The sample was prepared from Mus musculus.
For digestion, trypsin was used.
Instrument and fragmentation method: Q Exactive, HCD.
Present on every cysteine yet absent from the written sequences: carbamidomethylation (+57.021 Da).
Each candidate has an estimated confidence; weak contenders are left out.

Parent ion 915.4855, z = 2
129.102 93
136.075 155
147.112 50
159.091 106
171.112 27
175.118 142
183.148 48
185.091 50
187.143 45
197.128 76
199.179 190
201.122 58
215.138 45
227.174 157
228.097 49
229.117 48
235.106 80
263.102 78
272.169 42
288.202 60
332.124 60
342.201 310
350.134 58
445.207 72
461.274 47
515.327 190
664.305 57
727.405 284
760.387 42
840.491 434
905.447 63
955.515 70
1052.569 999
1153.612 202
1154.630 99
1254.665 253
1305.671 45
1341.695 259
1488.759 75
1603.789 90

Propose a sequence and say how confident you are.
ILDFSTTPDLPDQVLR (confidence 0.99)

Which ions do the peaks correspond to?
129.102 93 unknown
136.075 155 unknown
147.112 50 unknown
159.091 106 unknown
171.112 27 unknown
175.118 142 y1
183.148 48 unknown
185.091 50 unknown
187.143 45 unknown
197.128 76 unknown
199.179 190 a2
201.122 58 LD-28 internal
215.138 45 unknown
227.174 157 b2
228.097 49 unknown
229.117 48 LD internal
235.106 80 FS internal
263.102 78 DF internal
272.169 42 unknown
288.202 60 y2
332.124 60 DFS-18 internal
342.201 310 b3
350.134 58 DFS internal
445.207 72 unknown
461.274 47 unknown
515.327 190 y4
664.305 57 unknown
727.405 284 y6
760.387 42 b7-18
840.491 434 y7
905.447 63 unknown
955.515 70 y8
1052.569 999 y9
1153.612 202 y10
1154.630 99 unknown
1254.665 253 y11
1305.671 45 unknown
1341.695 259 y12
1488.759 75 y13
1603.789 90 y14

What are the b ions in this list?
b2 and b3.

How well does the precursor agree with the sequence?
From the calculated m/z, 915.4858, an error of -0.3 ppm follows.

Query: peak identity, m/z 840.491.
The ion y7 accounts for m/z 840.491: the last 7 residues (LPDQVLR), charge 1+.

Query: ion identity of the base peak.
It is y9 at m/z 1052.569: the last 9 residues (PDLPDQVLR), charge 1+.